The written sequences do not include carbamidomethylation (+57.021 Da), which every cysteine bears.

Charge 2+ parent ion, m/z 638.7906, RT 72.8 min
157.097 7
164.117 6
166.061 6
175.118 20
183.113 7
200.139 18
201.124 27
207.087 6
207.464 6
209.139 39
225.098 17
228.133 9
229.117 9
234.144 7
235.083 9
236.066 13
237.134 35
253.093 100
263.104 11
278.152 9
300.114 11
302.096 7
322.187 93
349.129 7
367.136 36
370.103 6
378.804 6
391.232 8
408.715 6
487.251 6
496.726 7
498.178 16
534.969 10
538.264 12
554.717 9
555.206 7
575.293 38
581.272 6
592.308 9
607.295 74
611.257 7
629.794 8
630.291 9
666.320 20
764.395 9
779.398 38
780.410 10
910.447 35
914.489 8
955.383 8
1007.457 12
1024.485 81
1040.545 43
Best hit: DHNMLQTDFR
P(correct): 99%
PTMs: none; Mass error: +0.0 ppm; Intensity explained: 53%; Bonds covered: 8 of 9; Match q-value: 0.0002; From protein: Aconitate hydratase A (aco, O67656); Protein positions: 65-74; Taxon: Aquifex aeolicus; Termini: one end was not made by the enzyme; Residues whose order the peaks leave open: T7-D8
Peaks accounted for: 175.118 = y1; 322.187 = y2; 538.264 = y4; 666.320 = y5; 779.398 = y6; 910.447 = y7; 1024.485 = y8; 581.272 = y9^2+; 253.093 = b2; 367.136 = b3; 498.178 = b4; 611.257 = b5; 955.383 = b8; 1007.457 = y8-17; 235.083 = b2-18; 349.129 = b3-18; 225.098 = a2; 629.794 = precursor-18^2+; 263.104 = DF internal; 630.291 = precursor-18^2+ M+1

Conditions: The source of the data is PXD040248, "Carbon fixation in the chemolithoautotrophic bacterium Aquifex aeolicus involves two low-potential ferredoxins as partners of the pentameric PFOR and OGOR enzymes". The sample comes from Aquifex aeolicus. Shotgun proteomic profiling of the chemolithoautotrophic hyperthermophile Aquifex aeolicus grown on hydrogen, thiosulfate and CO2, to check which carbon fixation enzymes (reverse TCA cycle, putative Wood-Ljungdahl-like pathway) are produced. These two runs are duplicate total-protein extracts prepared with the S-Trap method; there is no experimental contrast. Sample details: strain: VF5; material: cells; medium: SME mineral medium with thiosulfate under H2/CO2; time: late exponential phase; extract: total protein extract (5% SDS), S-Trap digestion. The digesting enzyme was trypsin. MS/MS on Q Exactive, fragmentation by HCD.